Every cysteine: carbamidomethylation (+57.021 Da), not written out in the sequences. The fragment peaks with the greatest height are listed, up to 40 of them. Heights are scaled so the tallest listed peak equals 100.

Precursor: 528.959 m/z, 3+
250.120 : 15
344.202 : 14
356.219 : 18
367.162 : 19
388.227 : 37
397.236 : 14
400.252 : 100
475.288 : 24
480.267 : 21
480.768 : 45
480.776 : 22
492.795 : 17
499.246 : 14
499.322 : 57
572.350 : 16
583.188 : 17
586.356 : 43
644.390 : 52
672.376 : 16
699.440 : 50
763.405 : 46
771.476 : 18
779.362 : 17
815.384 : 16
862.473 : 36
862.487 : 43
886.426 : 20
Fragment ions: 400.252 (y4), 499.322 (y5), 699.440 (y7), 586.356 (y6), 886.426 (b10), 815.384 (b9), 499.246 (b5)
Peptide matches:
1. GLNVDSTGAAISVPVGK (confidence 90%)
Modifications: none; Formula: C68H117N19O24; Monoisotopic mass: 1583.8519 Da; Share of listed intensity explained: 37%; Cleavages seen: 6 of 16; Order not shown by the fragments: G1-D5, S6-A9, P14-K17

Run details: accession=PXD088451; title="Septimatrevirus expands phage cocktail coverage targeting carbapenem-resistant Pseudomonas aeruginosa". Digestion of the proteins employed trypsin. The instrument was timsTOF HT.